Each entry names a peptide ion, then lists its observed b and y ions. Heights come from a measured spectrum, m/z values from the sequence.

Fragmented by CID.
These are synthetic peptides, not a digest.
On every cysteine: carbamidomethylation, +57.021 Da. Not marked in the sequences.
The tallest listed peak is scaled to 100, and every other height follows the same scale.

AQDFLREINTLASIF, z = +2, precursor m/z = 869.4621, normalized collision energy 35
- 730.381: 100 "b13(2+)"
- 786.923: 90 "b14(2+)"
- 712.401: 87 "y12(2+)"
- 1372.722: 67 "b12"
- 1301.685: 63 "b11"
- 686.865: 57 "b12(2+)"
- 651.371: 53 "y6"
- 973.510: 53 "b8"
- 769.914: 37 "y13(2+)"
- 1188.601: 30 "b10"
- 860.426: 27 "b7"
- 1087.553: 27 "b9"
- 731.383: 20 "b6"
- 1459.754: 17 "b13"
- 437.239: 13 "y4"
- 594.804: 13 "b10(2+)"
- 765.414: 13 "y7"
- 366.202: 10 "y3"
- 550.324: 10 "y5"
- 582.325: 10 "y10(2+)"
- 833.944: 10 "y14(2+)"
- 279.170: 7 "y2"
- 1163.642: 7 "y10"
- 575.282: 3 "b5"
- 638.867: 3 "y11(2+)"

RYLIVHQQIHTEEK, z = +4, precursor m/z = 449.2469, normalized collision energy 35
- 506.944: 100 "b12(3+)"
- 549.958: 78 "b13(3+)"
- 645.408: 54 "b5"
- 575.286: 52 "y9(2+)"
- 430.247: 51 "b10(3+)"
- 546.340: 51 "b4"
- 519.796: 43 "b8(2+)"
- 384.561: 34 "b9(3+)"
- 391.737: 34 "b6(2+)"
- 433.256: 33 "b3"
- 442.727: 31 "y7(2+)"
- 506.246: 29 "y4"
- 576.338: 25 "b9(2+)"
- 276.155: 24 "y2"
- 492.272: 18 "y12(3+)"
- 416.883: 15 "y10(3+)"
- 644.867: 15 "b10(2+)"
- 463.930: 14 "b11(3+)"
- 624.820: 14 "y10(2+)"
- 320.172: 13 "b2"
- 455.767: 12 "b7(2+)"
- 405.198: 10 "y3"
- 147.113: 9 "y1"
- 643.305: 9 "y5"
- 681.362: 6 "y11(2+)"
- 322.156: 5 "y5(2+)"
- 378.698: 5 "y6(2+)"
- 217.132: 4 "b3(2+)"
- 346.866: 4 "b8(3+)"
- 782.467: 4 "b6"
- 261.494: 3 "b6(3+)"
- 203.103: 2 "y3(2+)"
- 253.626: 2 "y4(2+)"
- 273.674: 2 "b4(2+)"
- 304.180: 2 "b7(3+)"
- 323.208: 2 "b5(2+)"
- 454.577: 2 "y11(3+)"
- 695.391: 2 "b11(2+)"
- 737.904: 2 "y12(2+)"
- 756.389: 2 "y6"
- 759.912: 2 "b12(2+)"
- 884.447: 2 "y7"
- 1012.506: 2 "y8"
- 215.106: 1 "y5(3+)"
- 295.487: 1 "y7(3+)"
- 338.173: 1 "y8(3+)"
- 819.436: 1 "y13(2+)"

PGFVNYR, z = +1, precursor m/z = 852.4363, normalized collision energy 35
- 678.325: 100 "b6"
- 401.218: 68 "b4"
- 302.150: 66 "b3"
- 515.261: 59 "b5"
- 338.182: 25 "y2"
- 698.362: 23 "y5"
- 551.294: 22 "y4"
- 755.383: 20 "y6"
- 452.225: 18 "y3"

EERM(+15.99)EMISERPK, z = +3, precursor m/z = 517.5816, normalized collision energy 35
- 616.341: 100 "y5"
- 511.718: 84 "b8(2+)"
- 729.425: 33 "y6"
- 822.312: 24 "b6"
- 308.674: 15 "y5(2+)"
- 365.216: 14 "y6(2+)"
- 430.737: 14 "y7(2+)"
- 529.309: 14 "y4"
- 411.660: 12 "b6(2+)"
- 691.272: 12 "b5"
- 468.202: 10 "b7(2+)"
- 654.290: 9 "b10(2+)"
- 400.267: 8 "y3"
- 646.826: 7 "y10(2+)"
- 711.347: 7 "y11(2+)"
- 244.166: 4 "y2"
- 346.139: 4 "b5(2+)"
- 495.258: 4 "y8(2+)"
- 702.816: 4 "b11(2+)"
- 935.396: 4 "b7"
- 200.637: 3 "y3(2+)"
- 259.092: 2 "b2"
- 562.229: 2 "b4"
- 576.239: 2 "b9(2+)"
- 860.466: 2 "y7"

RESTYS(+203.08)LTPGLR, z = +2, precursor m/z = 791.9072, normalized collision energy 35
- 1141.537: 100 "b8"
- 1408.695: 60 "b11"
- 442.277: 48 "y4"
- 1426.706: 47 "y11"
- 1040.490: 21 "b7"
- 1297.663: 21 "y10"
- 543.325: 14 "y5"
- 637.294: 14 "b5"
- 1295.611: 12 "b10"
- 656.409: 10 "y6"
- 286.151: 9 "b2"
- 927.405: 8 "b6"
- 649.335: 7 "y10(2+)"
- 571.272: 4 "b8(2+)"
- 704.851: 3 "b11(2+)"
- 713.857: 3 "y11(2+)"
- 288.203: 2 "y2"
- 328.708: 2 "y6(2+)"
- 345.224: 2 "y3"
- 619.799: 2 "b9(2+)"
- 648.309: 2 "b10(2+)"
- 1210.631: 2 "y9"
- 373.183: 1 "b3"
- 605.819: 1 "y9(2+)"

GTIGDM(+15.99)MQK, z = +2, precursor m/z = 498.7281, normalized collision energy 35
- 363.151: 100 "y6(2+)"
- 419.694: 80 "y7(2+)"
- 850.343: 60 "b8"
- 725.296: 50 "y6"
- 722.285: 23 "b7"
- 272.160: 17 "b3"
- 147.113: 13 "y1"
- 275.171: 10 "y2"
- 329.182: 10 "b4"
- 406.212: 10 "y3"
- 470.217: 10 "y8(2+)"
- 668.274: 10 "y5"
- 334.641: 3 "y5(2+)"
- 553.247: 3 "y4"

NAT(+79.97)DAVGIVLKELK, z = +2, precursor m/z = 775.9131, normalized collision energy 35
- 718.892: 100 "y13(2+)"
- 729.487: 47 "y6"
- 899.592: 43 "y8"
- 630.419: 19 "y5"
- 592.866: 17 "y11(2+)"
- 998.661: 16 "y9"
- 1184.725: 14 "y11"
- 1069.698: 13 "y10"
- 517.334: 9 "y4"
- 709.255: 9 "b7"
- 535.353: 8 "y10(2+)"
- 683.373: 8 "y12(2+)"
- 822.339: 8 "b8"
- 389.239: 7 "y3"
- 553.165: 7 "b5"
- 367.101: 6 "b3"
- 702.860: 6 "b13(2+)"
- 260.197: 5 "y2"
- 482.128: 5 "b4"
- 646.318: 5 "b12(2+)"
- 842.571: 5 "y7"
- 1404.713: 5 "b13"
- 652.234: 4 "b6"
- 1291.629: 4 "b12"
- 499.834: 2 "y9(2+)"
- 581.797: 2 "b11(2+)"
- 1034.492: 1 "b10"
- 1162.587: 1 "b11"

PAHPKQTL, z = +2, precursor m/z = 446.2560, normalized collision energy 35
- 586.356: 100 "y5"
- 362.211: 99 "y6(2+)"
- 306.156: 51 "b3"
- 380.709: 37 "b7(2+)"
- 403.209: 29 "b4"
- 723.415: 19 "y6"
- 397.730: 14 "y7(2+)"
- 233.150: 11 "y2"
- 169.097: 8 "b2"
- 531.304: 8 "b5"
- 659.362: 7 "b6"
- 330.185: 5 "b6(2+)"
- 361.208: 4 "y3"
- 489.303: 4 "y4"
- 132.102: 2 "y1"
- 293.682: 2 "y5(2+)"
- 760.410: 2 "b7"
- 794.452: 2 "y7"

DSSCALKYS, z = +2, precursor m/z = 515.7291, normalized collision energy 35
- 634.250: 100 "b6"
- 762.345: 100 "b7"
- 397.208: 95 "y3"
- 925.408: 80 "b8"
- 269.113: 79 "y2"
- 463.208: 58 "b8(2+)"
- 414.700: 27 "y7(2+)"
- 581.329: 27 "y5"
- 828.392: 20 "y7"
- 741.360: 17 "y6"
- 458.216: 12 "y8(2+)"
- 381.676: 9 "b7(2+)"
- 203.066: 8 "b2"
- 450.129: 8 "b4"
- 521.166: 6 "b5"
- 371.184: 5 "y6(2+)"
- 510.292: 5 "y4"
- 290.098: 2 "b3"

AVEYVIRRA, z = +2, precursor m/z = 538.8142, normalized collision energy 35
- 503.296: 100 "y8(2+)"
- 389.240: 23 "y6(2+)"
- 494.290: 9 "b8(2+)"
- 300.155: 3 "b3"
- 453.761: 3 "y7(2+)"
- 463.219: 3 "b4"
- 831.472: 3 "b7"
- 171.113: 2 "b2"
- 246.156: 2 "y2"
- 515.341: 2 "y4"
- 562.287: 1 "b5"